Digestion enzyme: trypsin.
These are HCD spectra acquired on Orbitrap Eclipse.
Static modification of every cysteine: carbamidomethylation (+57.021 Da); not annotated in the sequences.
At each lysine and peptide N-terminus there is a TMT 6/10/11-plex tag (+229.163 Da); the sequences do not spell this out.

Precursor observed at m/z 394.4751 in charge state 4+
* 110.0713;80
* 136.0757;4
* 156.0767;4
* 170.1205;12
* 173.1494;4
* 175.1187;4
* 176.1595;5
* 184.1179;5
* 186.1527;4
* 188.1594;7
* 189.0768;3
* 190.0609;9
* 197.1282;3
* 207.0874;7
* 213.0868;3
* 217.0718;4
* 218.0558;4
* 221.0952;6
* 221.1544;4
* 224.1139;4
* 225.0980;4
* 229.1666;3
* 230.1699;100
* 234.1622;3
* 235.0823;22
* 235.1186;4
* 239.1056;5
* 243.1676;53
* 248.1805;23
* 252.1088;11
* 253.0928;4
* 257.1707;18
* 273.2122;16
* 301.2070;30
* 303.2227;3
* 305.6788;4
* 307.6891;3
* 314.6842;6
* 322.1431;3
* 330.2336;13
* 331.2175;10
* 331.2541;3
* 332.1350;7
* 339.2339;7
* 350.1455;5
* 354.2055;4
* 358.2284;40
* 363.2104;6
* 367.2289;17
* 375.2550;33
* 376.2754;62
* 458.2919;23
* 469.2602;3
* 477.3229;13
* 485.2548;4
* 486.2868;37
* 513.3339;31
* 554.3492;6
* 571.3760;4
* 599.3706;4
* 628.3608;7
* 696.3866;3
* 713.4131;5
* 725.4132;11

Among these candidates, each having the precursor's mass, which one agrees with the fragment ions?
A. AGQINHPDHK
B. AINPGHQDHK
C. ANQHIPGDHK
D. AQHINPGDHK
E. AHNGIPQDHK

A, which is AGQINHPDHK. Count the b and y ions that match: 12 for A, 6 for B, 6 for C, 6 for D and 6 for E.

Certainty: 99%
Identified fragments: 110.0713 is H immonium, 213.0868 is internal PD, 224.1139 is internal NH-CO, 225.0980 is internal DH-CO, 230.1699 is cleaved tag, 235.1186 is internal HP, 252.1088 is internal NH, 253.0928 is internal DH, 257.1707 is y2++, 273.2122 is a1, 301.2070 is b1, 305.6788 is y3-H2O++, 314.6842 is y3++, 330.2336 is a2, 350.1455 is internal HPD, 354.2055 is y4-H2O++, 358.2284 is b2, 363.2104 is y4++, 376.2754 is y1, 458.2919 is a3, 469.2602 is b3-NH3, 486.2868 is b3, 513.3339 is y2, 571.3760 is a4, 599.3706 is b4, 628.3608 is y3, 696.3866 is b5-NH3, 713.4131 is b5, 725.4132 is y4